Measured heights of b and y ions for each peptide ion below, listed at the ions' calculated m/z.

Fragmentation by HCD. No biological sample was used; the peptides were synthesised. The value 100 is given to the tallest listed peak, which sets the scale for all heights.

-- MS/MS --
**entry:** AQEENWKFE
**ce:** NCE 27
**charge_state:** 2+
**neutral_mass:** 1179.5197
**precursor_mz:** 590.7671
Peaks
148.06 25 (y1)
200.10 82 (b2)
295.13 40 (y2)
329.15 17 (b3)
423.22 38 (y3)
443.71 2 (b7++)
458.19 5 (b4)
491.22 2 (y7++)
517.24 3 (b8++)
555.25 8 (y8++)
572.23 4 (b5)
609.30 19 (y4)
723.35 21 (y5)
758.31 16 (b6)
852.39 32 (y6)
886.41 8 (b7)
981.43 100 (y7)
1033.47 9 (b8)
1109.49 1 (y8)

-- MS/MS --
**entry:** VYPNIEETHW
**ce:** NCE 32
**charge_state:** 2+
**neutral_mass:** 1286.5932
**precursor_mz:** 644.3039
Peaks
205.10 9 (y1)
263.14 13 (b2)
342.16 27 (y2)
443.20 21 (y3)
513.24 100 (y8++)
572.25 17 (y4)
594.77 10 (y9++)
701.29 35 (y5)
814.37 35 (y6)
928.42 38 (y7)
1025.47 69 (y8)
1188.53 1 (y9)

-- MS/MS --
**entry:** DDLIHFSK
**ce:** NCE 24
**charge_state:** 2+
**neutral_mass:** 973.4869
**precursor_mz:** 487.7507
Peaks
147.11 28 (y1)
231.06 36 (b2)
234.14 15 (y2)
344.15 81 (b3)
372.72 56 (y6++)
381.21 36 (y3)
430.24 54 (y7++)
457.23 19 (b4)
518.27 100 (y4)
594.29 27 (b5)
631.36 77 (y5)
741.36 12 (b6)
744.44 33 (y6)
828.39 15 (b7)